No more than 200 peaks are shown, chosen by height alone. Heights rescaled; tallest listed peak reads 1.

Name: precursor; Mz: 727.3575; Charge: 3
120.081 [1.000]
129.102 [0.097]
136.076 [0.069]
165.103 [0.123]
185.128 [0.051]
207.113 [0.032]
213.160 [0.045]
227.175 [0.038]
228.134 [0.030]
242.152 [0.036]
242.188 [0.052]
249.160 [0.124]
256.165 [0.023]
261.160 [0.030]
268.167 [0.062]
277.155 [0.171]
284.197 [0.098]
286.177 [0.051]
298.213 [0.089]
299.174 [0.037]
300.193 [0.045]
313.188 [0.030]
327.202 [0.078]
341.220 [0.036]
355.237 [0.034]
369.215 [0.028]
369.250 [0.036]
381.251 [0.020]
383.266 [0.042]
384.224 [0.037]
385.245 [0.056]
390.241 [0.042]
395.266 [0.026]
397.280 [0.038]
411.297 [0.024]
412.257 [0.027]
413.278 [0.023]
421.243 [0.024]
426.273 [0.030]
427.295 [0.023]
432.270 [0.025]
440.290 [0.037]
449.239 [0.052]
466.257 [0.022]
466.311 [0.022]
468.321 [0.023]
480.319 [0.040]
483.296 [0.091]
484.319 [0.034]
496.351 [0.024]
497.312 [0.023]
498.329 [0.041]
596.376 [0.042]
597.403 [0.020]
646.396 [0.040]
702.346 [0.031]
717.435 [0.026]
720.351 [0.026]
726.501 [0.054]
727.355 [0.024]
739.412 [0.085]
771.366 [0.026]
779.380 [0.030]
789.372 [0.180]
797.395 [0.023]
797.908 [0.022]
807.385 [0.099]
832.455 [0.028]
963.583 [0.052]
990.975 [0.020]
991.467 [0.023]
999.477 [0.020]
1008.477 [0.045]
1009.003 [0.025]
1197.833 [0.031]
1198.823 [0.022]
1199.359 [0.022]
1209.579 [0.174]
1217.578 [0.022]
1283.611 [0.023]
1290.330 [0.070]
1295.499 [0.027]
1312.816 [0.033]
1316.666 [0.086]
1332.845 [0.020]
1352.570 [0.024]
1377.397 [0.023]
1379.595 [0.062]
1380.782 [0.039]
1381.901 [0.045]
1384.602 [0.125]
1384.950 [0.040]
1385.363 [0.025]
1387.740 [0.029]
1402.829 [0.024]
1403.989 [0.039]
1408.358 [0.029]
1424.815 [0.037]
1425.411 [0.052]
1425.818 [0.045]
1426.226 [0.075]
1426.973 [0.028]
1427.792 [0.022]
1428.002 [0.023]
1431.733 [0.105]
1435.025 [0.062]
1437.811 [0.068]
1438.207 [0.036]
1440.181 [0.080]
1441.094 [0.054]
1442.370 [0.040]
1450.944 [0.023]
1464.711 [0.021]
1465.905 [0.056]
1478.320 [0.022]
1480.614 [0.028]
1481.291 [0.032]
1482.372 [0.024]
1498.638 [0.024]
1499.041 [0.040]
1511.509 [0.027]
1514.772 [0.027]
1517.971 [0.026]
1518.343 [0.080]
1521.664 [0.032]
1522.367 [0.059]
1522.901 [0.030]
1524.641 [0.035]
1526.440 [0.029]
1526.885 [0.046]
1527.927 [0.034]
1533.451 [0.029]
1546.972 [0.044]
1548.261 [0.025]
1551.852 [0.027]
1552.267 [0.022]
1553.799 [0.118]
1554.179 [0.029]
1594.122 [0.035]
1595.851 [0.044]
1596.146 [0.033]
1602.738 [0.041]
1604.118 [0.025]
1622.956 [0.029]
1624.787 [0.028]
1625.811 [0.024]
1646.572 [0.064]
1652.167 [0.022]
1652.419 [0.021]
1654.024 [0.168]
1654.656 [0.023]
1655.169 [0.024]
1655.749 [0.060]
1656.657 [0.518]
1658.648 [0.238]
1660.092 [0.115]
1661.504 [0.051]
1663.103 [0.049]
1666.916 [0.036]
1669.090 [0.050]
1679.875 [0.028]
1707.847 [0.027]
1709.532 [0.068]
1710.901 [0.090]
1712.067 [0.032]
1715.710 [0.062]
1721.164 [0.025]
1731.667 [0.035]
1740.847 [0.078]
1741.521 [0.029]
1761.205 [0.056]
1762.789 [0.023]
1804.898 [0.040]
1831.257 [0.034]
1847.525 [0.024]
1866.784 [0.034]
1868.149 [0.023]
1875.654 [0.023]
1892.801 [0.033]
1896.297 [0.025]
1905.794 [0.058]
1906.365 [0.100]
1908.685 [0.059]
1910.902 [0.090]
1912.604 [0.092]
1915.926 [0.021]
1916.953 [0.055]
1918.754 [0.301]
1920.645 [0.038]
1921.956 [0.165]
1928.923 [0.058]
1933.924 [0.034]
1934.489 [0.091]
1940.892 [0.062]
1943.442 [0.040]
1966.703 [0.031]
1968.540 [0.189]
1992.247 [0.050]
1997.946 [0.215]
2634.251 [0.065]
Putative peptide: LYLKQADFDDPRMFTSSF-[Amidated] 90%
Chemical formula: C100H146N24O29S
Calculated mass: 2179.0408 Da
Backbone bonds with an ion: 10 of 17
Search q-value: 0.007
From protein: Neuropeptide-like protein 7 (nlp-7, Q19569)
Position in protein: 23-40
Organism: Caenorhabditis elegans
Annotation: 165.103 -> y1 | 277.155 -> b2 | 390.241 -> b3 | 646.396 -> b5 | 717.435 -> b6 | 832.455 -> b7 | 1209.579 -> b10 | 797.395 -> b13 2+ | 1740.847 -> b14 | 1928.923 -> b16 | 1008.477 -> b17 2+ | 1910.902 -> b16-H2O | 1997.946 -> b17-H2O | 999.477 -> b17-H2O 2+ | 249.160 -> a2 | 727.355 -> parent 3+ | 720.351 -> int PRMFTS | 120.081 -> imm. F | 136.076 -> imm. Y

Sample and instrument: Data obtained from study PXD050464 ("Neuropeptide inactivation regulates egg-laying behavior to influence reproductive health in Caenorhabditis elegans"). The sample comes from Caenorhabditis elegans. Day 2 adult hermaphrodites homogenized in methanol/water/acetic acid, sonicated, hexane delipidated, G-10 size exclusion (>700 Da), C18 desalted; nanoLC C18 gradient on Q Exactive Plus, data-dependent Top10 HCD. Recorded for this sample: material: whole worms (adult hermaphrodites); time: day 2 adult; extract: acidified methanol, hexane delipidated, size-exclusion >700 Da, C18 desalted (endogenous peptides). Measurement was carried out with no protease digestion.